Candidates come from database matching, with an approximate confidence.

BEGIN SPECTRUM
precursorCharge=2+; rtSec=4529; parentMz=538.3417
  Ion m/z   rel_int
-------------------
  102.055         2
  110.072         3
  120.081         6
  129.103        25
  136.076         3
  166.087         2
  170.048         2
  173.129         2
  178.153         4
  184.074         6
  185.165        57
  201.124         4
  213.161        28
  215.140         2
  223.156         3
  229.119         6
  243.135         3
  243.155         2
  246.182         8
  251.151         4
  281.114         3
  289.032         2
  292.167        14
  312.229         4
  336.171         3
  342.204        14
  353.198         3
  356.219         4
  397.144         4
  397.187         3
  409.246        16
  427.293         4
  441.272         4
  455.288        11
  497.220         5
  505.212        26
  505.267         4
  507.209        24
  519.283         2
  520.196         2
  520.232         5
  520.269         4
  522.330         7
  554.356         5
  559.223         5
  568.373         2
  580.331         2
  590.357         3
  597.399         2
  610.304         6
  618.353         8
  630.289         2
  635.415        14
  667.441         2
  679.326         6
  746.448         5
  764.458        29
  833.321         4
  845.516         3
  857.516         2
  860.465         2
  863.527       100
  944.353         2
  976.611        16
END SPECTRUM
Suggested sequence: VIVELIYKV (99%)
Modifications: none
Formula: C53H90N10O13
Protein's organism: Homo sapiens
Neutral mass: 1074.669 Da
Residues whose order the peaks leave open: K8-V9
Peak labels:
m/z 102.055: imm(E)
m/z 136.076: imm(Y)
m/z 185.165: a2+
m/z 201.124: VE-CO internal
m/z 213.161: b2+
m/z 215.140: EL-CO internal
m/z 229.119: VE internal
m/z 243.135: EL internal
m/z 246.182: y2+
m/z 292.167: YK internal
m/z 312.229: b3+
m/z 342.204: IVE internal
m/z 356.219: ELI internal
m/z 409.246: y3+
m/z 441.272: b4+
m/z 455.288: IVEL internal
m/z 519.283: ELIY internal
m/z 522.330: y4+
m/z 554.356: b5+
m/z 635.415: y5+
m/z 667.441: b6+
m/z 746.448: y6-H2O+
m/z 764.458: y6+
m/z 845.516: y7-H2O+
m/z 863.527: y7+
m/z 976.611: y8+

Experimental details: The biological source of the sample is Homo sapiens. Recorded for this sample: strain: HCT116; material: colon cancer cells. Protease treatment was omitted before the peptides were measured. The peptides were measured on Orbitrap Fusion Lumos.